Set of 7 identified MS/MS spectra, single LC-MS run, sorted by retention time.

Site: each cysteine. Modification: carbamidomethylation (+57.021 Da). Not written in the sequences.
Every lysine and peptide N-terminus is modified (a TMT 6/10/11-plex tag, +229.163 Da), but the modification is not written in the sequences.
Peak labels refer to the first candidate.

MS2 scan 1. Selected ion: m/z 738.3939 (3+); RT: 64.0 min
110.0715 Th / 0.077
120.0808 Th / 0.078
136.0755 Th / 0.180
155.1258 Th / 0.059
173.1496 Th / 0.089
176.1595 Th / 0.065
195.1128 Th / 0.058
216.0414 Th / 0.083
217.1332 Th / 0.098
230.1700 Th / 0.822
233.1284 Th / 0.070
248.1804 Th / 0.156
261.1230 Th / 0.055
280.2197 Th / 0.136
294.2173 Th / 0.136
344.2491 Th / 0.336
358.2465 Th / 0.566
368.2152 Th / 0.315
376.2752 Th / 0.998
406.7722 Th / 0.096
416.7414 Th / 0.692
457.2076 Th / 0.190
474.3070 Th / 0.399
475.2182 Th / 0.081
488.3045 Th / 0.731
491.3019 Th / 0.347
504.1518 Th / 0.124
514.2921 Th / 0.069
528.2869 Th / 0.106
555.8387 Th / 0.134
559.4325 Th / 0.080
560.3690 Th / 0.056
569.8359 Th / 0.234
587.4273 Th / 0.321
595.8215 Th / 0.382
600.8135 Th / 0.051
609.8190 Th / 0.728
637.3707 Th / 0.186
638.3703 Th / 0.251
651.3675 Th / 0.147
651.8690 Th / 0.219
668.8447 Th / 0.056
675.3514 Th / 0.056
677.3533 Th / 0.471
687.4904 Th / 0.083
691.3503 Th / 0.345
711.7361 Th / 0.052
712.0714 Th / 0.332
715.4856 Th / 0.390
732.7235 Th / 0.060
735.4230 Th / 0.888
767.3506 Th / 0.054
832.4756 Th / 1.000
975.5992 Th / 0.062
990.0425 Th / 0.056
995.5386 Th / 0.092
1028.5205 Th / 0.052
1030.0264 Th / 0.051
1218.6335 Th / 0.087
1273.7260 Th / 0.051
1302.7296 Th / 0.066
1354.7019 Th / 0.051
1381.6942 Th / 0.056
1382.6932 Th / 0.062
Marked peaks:
120.0808	Imm-F
136.0755	Imm-Y
195.1128	int PP
216.0414	Imm-Y(ph)
230.1700	cleaved tag
233.1284	int PY-CO
261.1230	int PY
294.2173	b1^2
358.2465	b2^2
368.2152	y4^2
376.2752	y1
406.7722	b3^2
416.7414	y5^2
457.2076	int PPFD
488.3045	b4^2
491.3019	y2
504.1518	int PYY(ph)
559.4325	a1
587.4273	b1
600.8135	b5-H2O^2
609.8190	b5^2
638.3703	y3
687.4904	a2
691.3503	b6^2
715.4856	b2
732.7235	prec-NH3^3
735.4230	y4
832.4756	y5
975.5992	b4
995.5386	y6
1218.6335	b5
1381.6942	b6
1382.6932	b6 iso1
Best match: KQPYY(ph)YPPFDK 95%; alternatively KQPY(ph)YYPPFDK 5%
Mass error: +0.9 ppm

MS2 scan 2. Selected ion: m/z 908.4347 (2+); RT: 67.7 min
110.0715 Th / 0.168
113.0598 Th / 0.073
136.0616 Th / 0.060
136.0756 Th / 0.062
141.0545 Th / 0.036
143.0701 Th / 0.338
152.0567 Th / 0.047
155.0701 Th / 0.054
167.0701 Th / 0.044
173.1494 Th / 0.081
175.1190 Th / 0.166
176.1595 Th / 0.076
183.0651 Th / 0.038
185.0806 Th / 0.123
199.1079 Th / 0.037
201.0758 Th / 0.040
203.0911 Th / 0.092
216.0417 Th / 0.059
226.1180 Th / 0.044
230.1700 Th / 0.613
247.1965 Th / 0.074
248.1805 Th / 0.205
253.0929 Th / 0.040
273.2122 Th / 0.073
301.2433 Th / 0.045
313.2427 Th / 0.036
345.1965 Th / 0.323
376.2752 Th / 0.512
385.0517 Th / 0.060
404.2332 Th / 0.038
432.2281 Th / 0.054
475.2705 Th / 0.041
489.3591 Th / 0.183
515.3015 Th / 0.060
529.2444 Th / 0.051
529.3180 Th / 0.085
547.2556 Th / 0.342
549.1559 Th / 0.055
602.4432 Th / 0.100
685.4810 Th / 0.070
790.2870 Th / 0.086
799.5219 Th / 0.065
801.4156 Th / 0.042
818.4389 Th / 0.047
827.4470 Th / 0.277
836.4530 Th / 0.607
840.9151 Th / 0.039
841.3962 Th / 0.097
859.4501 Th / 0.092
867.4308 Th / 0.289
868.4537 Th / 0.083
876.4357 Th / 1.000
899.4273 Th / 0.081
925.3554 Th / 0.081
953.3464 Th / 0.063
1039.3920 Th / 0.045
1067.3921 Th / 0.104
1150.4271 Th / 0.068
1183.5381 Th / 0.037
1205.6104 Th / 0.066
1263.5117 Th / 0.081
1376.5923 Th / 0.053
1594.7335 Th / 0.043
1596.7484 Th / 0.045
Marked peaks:
136.0756	Imm-Y
216.0417	Imm-Y(ph)
230.1700	cleaved tag
345.1965	b1
376.2752	y1
404.2332	a2
432.2281	b2
489.3591	y2
529.2444	b3-H2O
547.2556	b3
602.4432	y3
685.4810	y4-CH4SO
790.2870	b4
799.5219	y5-CH4SO
859.4501	prec-H3PO4^2
876.4357	prec-CH4SO^2
899.4273	prec-H2O^2
925.3554	a5
953.3464	b5
1039.3920	a6
1067.3921	b6
1150.4271	b7-CH4SO
1205.6104	y7-CH4SO
1263.5117	b8-CH4SO
1376.5923	b9-CH4SO
Best match: DSDY(ph)YNM(ox)LLK 95%
Mass error: -1.0 ppm

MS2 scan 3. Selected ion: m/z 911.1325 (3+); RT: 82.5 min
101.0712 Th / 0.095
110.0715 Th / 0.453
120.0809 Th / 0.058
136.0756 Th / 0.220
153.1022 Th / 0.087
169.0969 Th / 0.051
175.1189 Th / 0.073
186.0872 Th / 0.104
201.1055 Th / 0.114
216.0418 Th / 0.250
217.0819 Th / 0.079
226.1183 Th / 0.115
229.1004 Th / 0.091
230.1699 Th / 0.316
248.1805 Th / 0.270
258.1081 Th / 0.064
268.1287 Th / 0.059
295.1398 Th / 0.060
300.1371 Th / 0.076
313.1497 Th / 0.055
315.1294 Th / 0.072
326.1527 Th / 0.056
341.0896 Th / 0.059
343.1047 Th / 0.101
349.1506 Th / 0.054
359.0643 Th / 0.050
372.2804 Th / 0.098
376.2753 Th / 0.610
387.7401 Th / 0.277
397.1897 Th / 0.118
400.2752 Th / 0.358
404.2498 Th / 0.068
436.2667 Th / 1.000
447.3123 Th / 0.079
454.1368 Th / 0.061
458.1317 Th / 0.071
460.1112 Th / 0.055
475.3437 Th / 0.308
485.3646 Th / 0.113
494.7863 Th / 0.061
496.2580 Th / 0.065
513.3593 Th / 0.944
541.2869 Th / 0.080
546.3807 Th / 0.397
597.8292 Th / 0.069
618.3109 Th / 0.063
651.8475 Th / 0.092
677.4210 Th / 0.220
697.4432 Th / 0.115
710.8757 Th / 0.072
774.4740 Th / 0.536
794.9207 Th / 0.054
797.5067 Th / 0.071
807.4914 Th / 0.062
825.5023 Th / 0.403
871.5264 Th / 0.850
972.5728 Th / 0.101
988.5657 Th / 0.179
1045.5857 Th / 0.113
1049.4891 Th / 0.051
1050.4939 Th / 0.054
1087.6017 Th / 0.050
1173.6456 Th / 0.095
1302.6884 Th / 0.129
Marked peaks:
101.0712	Imm-Q
136.0756	Imm-Y
186.0872	int GQ
201.1055	int PM-CO
216.0418	Imm-Y(ph)
217.0819	int DT
229.1004	int PM
230.1699	cleaved tag
258.1081	int QE
295.1398	int PSQ-H2O
300.1371	int PMA
313.1497	int PSQ
315.1294	int GQE
326.1527	int PPM
343.1047	int VY(ph)
349.1506	int QYG
359.0643	int Y(ph)D
372.2804	a2
376.2753	y1
387.7401	y5^2
397.1897	int PPMA
400.2752	b2
436.2667	y6^2
458.1317	int VY(ph)D
460.1112	int Y(ph)DT
475.3437	y2
485.3646	a3
496.2580	int PPMAV
513.3593	b3
546.3807	y3
677.4210	y4
697.4432	b5
774.4740	y5
797.5067	a6
807.4914	b6-H2O
825.5023	b6
871.5264	y6
972.5728	y7
988.5657	b7
1045.5857	b8
1087.6017	y8
1173.6456	b9
1302.6884	b10
Best match: GLLPSQYGQEVY(ph)DTPPMAVK 99%
Mass error: +0.4 ppm

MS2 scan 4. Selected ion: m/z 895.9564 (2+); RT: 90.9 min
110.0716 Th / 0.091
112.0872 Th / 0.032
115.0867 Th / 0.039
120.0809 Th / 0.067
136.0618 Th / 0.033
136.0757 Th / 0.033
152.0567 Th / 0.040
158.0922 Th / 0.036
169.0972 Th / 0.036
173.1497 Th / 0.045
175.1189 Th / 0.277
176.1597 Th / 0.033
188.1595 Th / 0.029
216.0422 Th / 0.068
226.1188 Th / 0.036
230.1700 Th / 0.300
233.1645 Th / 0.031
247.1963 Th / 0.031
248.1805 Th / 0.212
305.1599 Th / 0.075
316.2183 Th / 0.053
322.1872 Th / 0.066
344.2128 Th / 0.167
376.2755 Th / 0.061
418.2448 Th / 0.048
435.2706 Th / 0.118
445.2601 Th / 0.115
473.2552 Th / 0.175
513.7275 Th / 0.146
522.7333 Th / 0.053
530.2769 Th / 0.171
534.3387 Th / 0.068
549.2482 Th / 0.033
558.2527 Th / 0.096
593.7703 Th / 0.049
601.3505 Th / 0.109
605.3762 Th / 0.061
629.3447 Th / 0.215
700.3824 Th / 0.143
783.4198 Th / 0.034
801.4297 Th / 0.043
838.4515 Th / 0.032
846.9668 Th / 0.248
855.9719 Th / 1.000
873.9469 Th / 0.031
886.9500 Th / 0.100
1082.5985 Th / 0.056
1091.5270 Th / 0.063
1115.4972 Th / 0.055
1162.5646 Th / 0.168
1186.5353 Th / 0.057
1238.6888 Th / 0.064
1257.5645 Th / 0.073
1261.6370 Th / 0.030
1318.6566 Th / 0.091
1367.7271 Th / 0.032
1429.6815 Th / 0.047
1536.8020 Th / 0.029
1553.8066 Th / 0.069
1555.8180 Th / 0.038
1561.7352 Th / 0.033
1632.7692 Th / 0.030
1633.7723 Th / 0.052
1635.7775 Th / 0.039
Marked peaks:
112.0872	Imm-R-NH3
120.0809	Imm-F
136.0757	Imm-Y
158.0922	y1-NH3
175.1189	y1
216.0422	Imm-Y(ph)
230.1700	cleaved tag
305.1599	y2-NH3
316.2183	a1
322.1872	y2
344.2128	b1
418.2448	y3-NH3
435.2706	y3
445.2601	a2
473.2552	b2
530.2769	b3
534.3387	y4
601.3505	a4
605.3762	y5
629.3447	b4
700.3824	b5
783.4198	b6-H2O
801.4297	b6
846.9668	prec-H3PO4^2
886.9500	prec-H2O^2
1091.5270	y9
1115.4972	b8
1162.5646	y10
1186.5353	b9
1257.5645	b10
1261.6370	y11
1318.6566	y12
1429.6815	y13-H2O
Best match: NEGVATY(ph)AAAVLFR 99%
Mass error: +0.9 ppm

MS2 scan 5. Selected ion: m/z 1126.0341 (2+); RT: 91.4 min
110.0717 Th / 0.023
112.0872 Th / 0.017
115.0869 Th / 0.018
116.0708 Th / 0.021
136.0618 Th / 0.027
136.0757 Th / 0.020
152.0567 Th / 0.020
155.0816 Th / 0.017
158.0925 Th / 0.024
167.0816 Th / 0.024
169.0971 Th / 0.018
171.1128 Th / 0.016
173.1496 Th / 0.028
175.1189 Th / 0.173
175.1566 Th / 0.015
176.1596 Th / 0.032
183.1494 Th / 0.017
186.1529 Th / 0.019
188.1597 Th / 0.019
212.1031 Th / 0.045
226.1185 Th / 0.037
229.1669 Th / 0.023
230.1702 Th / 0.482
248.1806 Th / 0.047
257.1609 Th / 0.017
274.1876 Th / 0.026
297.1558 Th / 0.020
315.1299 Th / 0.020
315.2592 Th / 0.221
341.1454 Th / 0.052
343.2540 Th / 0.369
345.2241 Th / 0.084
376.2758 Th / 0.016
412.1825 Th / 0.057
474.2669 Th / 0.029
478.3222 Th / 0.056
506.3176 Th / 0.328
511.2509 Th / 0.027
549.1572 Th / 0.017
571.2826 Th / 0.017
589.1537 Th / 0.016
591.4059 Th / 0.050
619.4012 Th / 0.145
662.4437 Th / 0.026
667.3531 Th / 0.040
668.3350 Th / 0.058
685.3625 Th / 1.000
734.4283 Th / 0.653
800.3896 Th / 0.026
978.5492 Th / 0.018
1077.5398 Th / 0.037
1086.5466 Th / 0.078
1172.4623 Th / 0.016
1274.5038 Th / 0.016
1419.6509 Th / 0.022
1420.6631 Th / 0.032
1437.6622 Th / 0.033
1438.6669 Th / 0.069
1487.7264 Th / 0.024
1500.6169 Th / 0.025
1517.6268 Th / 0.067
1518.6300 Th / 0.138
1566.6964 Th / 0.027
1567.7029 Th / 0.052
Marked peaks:
112.0872	Imm-R-NH3
136.0757	Imm-Y
158.0925	y1-NH3
171.1128	int AV
175.1189	y1
212.1031	int PN
230.1702	cleaved tag
257.1609	y2-NH3
274.1876	y2
315.1299	int NEA
315.2592	a1
341.1454	int PNE
343.2540	b1
345.2241	y3
412.1825	int PNEA
474.2669	y4
478.3222	a2
506.3176	b2
511.2509	int PNEAV
571.2826	y5-NH3
589.1537	int TY(ph)ED
591.4059	a3
619.4012	b3
667.3531	y6-H2O
668.3350	y6-NH3
685.3625	y6
734.4283	b4
800.3896	y7
978.5492	b6
1172.4623	y9
1500.6169	y12-NH3
1517.6268	y12
1566.6964	b10
Best match: IYIDPFTY(ph)EDPNEAVR 95%
Mass error: +3.9 ppm

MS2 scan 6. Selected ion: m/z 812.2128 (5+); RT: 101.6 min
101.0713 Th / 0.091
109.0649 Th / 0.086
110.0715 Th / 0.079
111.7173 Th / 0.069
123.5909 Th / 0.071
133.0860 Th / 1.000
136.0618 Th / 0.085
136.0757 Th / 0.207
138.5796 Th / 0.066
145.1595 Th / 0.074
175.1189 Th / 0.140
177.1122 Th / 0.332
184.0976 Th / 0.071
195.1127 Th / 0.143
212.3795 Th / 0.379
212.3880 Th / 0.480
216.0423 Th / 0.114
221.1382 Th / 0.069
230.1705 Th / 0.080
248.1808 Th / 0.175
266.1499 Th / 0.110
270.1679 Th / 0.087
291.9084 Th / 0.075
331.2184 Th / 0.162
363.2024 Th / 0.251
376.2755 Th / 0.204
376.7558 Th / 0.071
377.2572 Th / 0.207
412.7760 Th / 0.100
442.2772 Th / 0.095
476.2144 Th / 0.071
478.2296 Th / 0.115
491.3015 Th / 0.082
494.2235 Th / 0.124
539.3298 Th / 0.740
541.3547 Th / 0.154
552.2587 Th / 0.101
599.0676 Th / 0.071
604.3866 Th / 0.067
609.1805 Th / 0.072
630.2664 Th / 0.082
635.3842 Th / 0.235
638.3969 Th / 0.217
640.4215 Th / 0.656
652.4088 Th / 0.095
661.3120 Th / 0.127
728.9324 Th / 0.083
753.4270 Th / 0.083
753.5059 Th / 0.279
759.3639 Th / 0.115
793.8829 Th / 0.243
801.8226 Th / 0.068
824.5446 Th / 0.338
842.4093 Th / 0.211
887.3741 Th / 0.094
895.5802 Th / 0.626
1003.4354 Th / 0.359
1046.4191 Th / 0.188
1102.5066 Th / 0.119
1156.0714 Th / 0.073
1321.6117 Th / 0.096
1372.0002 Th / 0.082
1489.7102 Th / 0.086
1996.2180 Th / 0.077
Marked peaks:
136.0757	Imm-Y
175.1189	y1
216.0423	Imm-Y(ph)
230.1705	cleaved tag
266.1499	int APP
270.1679	y5^2
331.2184	b1
363.2024	int APPP
442.2772	y4
478.2296	int PPAPD
494.2235	int PPPDS
539.3298	y5
541.3547	b3
638.3969	y6
640.4215	b4
661.3120	y11^2
753.4270	y7
753.5059	b5
793.8829	y14^2
824.5446	b6
842.4093	y15^2
895.5802	b7
1321.6117	y11
1489.7102	y13
Best match: TPLVLAAPPPDSPPAEDVYDVPPPAPDLY(ph)DVPPGLR 90%
Mass error: -2.5 ppm

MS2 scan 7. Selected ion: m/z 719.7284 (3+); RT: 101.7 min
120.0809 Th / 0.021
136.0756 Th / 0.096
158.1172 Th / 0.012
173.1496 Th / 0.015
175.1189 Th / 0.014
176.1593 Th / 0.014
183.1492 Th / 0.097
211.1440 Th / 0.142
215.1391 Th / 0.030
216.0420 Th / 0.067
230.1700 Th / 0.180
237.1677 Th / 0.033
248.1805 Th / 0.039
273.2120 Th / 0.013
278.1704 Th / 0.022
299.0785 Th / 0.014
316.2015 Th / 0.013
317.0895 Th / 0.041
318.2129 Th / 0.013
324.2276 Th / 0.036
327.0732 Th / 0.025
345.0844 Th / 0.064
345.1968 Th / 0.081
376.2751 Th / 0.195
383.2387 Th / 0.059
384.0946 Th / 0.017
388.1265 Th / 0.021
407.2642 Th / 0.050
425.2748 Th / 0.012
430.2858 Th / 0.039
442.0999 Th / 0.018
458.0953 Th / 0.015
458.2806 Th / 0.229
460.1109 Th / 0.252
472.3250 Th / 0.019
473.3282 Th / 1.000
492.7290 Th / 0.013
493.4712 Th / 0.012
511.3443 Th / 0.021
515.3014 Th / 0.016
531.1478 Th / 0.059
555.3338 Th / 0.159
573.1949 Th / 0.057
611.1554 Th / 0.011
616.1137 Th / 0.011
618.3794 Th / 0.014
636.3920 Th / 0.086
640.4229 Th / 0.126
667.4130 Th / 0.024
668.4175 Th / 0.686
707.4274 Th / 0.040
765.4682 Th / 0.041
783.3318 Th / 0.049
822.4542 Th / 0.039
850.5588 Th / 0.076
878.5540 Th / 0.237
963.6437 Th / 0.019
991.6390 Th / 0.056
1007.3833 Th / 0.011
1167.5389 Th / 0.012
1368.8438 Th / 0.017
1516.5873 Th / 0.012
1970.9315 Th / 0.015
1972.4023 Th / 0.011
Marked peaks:
136.0756	Imm-Y
183.1492	int LP-CO
211.1440	int LP
215.1391	int IT
216.0420	Imm-Y(ph)
230.1700	cleaved tag
237.1677	y2^2
317.0895	int TY(ph)-CO
324.2276	int LPI
327.0732	int TY(ph)-H2O
345.0844	int TY(ph)
345.1968	b1
376.2751	y1
425.2748	int PLIT
430.2858	a2
442.0999	int TY(ph)D-H2O
458.2806	b2
460.1109	int TY(ph)D
473.3282	y2
531.1478	int TY(ph)DA
555.3338	b3
573.1949	int ITY(ph)D
618.3794	y3-H2O
636.3920	y3
640.4229	a4
668.4175	b4
707.4274	y4
765.4682	b5
783.3318	int PLITY(ph)D
822.4542	y5
850.5588	a6
878.5540	b6
963.6437	a7
991.6390	b7
Best match: DLPIPLITY(ph)DAYPK 90%; alternatively DLPIPLIT(ph)YDAYPK 5%
Mass error: +2.7 ppm

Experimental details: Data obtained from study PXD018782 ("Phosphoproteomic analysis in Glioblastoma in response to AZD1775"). Sample: Homo sapiens. Sample details: strain: patient-derived xenograft line GBM84; material: glioblastoma xenograft tumour tissue; health: glioblastoma; method: TMT10plex labelling. Proteins were proteolysed with trypsin. Fragmented by HCD.